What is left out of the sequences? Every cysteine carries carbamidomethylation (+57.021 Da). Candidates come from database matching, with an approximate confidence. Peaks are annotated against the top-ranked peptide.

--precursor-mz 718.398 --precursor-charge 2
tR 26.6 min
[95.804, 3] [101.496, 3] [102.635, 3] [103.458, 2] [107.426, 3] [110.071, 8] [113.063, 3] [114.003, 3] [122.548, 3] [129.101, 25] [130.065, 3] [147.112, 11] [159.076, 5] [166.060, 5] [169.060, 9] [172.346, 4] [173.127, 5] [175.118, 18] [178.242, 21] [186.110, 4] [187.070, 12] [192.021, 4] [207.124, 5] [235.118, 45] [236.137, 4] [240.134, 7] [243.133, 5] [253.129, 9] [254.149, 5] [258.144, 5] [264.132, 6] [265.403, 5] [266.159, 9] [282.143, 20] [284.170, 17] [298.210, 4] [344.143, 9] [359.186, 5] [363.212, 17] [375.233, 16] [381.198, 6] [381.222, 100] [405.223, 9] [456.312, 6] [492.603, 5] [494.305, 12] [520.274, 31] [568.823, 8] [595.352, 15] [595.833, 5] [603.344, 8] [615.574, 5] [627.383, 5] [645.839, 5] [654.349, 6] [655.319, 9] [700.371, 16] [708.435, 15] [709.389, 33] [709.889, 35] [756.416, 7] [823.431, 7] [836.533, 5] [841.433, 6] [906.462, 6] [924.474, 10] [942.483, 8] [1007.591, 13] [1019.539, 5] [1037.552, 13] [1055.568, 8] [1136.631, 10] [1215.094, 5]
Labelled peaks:
* 110.071 = imm. H
* 129.101 = y1-H2O
* 147.112 = y1
* 159.076 = a2
* 169.060 = b2-H2O
* 187.070 = b2
* 207.124 = internal PH-CO
* 235.118 = internal PH
* 243.133 = internal IE
* 266.159 = y2-H2O
* 282.143 = b3-H2O
* 284.170 = y2
* 363.212 = y3-H2O
* 381.222 = y3
* 456.312 = internal KITI
* 494.305 = y4
* 568.823 = y10++
* 595.352 = y5
* 708.435 = y6
* 709.389 = parent-H2O++
* 709.889 = parent-H2O++ 13C
* 823.431 = b8-H2O
* 836.533 = y7
* 841.433 = b8
* 924.474 = b9-H2O
* 942.483 = b9
* 1007.591 = y9
* 1037.552 = b10-H2O
* 1055.568 = b10
* 1136.631 = y10
Leading candidate: (+42.01)-GSIEGNKITIPHK [80%]
Precursor neutral mass: 1434.781 Da

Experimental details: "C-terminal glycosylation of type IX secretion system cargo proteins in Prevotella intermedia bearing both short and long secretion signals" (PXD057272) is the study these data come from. This sample is of Prevotella intermedia ATCC 25611 = DSM 20706 origin. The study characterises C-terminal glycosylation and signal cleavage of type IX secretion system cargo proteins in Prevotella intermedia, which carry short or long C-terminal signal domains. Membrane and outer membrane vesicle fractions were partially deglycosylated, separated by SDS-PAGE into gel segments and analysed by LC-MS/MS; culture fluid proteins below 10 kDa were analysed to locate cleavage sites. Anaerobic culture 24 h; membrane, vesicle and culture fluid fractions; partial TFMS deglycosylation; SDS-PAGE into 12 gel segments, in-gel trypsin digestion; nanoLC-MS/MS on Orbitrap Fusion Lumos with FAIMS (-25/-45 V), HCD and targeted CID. Sample details: strain: ATCC 25611; medium: brain-heart infusion and tryptic soy broth with hemin, vitamin K and cysteine; time: 24 h growth. Cleavage enzyme: trypsin. Measured on Orbitrap Fusion Lumos.